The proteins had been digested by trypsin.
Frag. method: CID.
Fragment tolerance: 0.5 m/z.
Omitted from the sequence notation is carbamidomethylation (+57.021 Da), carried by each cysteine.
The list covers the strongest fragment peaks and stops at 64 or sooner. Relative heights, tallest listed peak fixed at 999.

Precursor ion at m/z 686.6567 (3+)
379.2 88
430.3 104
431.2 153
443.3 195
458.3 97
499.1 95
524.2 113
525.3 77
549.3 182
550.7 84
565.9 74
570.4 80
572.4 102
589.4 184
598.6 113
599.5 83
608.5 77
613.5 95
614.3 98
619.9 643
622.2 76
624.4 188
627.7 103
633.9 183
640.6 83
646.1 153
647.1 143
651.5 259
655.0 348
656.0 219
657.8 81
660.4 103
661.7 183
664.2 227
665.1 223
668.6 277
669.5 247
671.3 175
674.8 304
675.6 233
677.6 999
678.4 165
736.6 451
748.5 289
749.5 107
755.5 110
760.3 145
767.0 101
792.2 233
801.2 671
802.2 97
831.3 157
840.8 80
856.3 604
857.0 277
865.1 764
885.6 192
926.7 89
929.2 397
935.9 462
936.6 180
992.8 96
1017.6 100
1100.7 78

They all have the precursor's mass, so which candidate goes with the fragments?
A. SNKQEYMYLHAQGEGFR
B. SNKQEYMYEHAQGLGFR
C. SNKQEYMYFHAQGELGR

B, peptide SNKQEYMYEHAQGLGFR. Totals of matched b and y ions: 9 for A, 16 for B and 9 for C.

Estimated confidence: 0.99
Peak assignments: y_3 (379.2), y_8++ (443.3), b_4 (458.3), y_5 (549.3), y_10++ (589.4), y_15+++ (619.9), y_11++ (655.0), y_6-NH3 (660.4), y_6 (677.6), y_6 iso1 (678.4), y_12++ (736.6), y_7 (748.5), y_7 iso1 (749.5), b_12++ (755.5), y_13++ (801.2), b_14++ (840.8), y_14++ (865.1), y_8 (885.6), y_15++ (929.2)